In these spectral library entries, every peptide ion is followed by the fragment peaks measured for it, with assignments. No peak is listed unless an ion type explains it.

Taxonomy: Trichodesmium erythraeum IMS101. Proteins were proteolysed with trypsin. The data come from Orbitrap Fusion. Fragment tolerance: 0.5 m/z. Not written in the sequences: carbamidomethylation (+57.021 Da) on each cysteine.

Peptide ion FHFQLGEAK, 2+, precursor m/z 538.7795
129.13[295] "y1-H2O"
147.10[282] "y1"
218.20[365] "y2"
257.15[316] "a2"
285.14[1000] "b2"
404.16[206] "y4 or a3"
432.18[219] "b3"
465.20[448] "y8++"
517.26[286] "y5"
518.21[116] "y5 isotope"
560.26[137] "b4"
628.28[192] "y6-NH3"
645.37[122] "y6"
673.34[105] "b5"
712.36[196] "b6-H2O"
792.35[732] "y7"
793.39[323] "y7 isotope"
Chance of being right: 99%

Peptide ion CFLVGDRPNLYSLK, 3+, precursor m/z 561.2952
136.13[182] "immonium Y"
147.08[271] "y1"
260.12[207] "y2"
280.05[1000] "a2"
308.11[164] "b2"
347.16[155] "y3"
421.09[365] "b3"
520.28[129] "b4"
553.19[99] "y9++"
582.29[452] "y10++"
631.32[349] "y11++"
687.88[412] "y12++"
Chance of being right: 99%

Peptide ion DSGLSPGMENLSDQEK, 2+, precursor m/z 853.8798
242.07[885] "b3-H2O"
259.93[214] "b3"
345.15[367] "a4"
387.15[188] "y3-NH3"
501.19[284] "y4-H2O"
519.16[269] "y4"
606.24[535] "y5"
614.19[197] "b7"
719.32[371] "y6"
796.65[1000] "y15++"
833.31[210] "y7"
845.10[192] "p-H2O++"
962.46[205] "y8"
1247.35[454] "y11"
1248.50[232] "y11 isotope"
1334.48[297] "y12"
1335.53[202] "y12 isotope"
Chance of being right: 99%

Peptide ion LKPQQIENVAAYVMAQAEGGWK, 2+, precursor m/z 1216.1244
136.17[293] "immonium Y"
333.20[308] "y2"
447.19[1000] "y4"
450.20[265] "b4-NH3"
467.26[638] "b4"
576.27[506] "y5"
647.26[549] "y6"
775.34[271] "y7"
809.34[265] "a7"
846.33[612] "y8"
951.49[373] "b8"
977.38[538] "y9"
1076.58[389] "y10"
1096.01[297] "y20++"
1239.53[394] "y11"
1310.50[480] "y12"
1311.55[294] "y12 isotope"
1381.50[607] "y13"
1382.68[451] "y13 isotope"
1480.64[345] "y14"
Chance of being right: 99%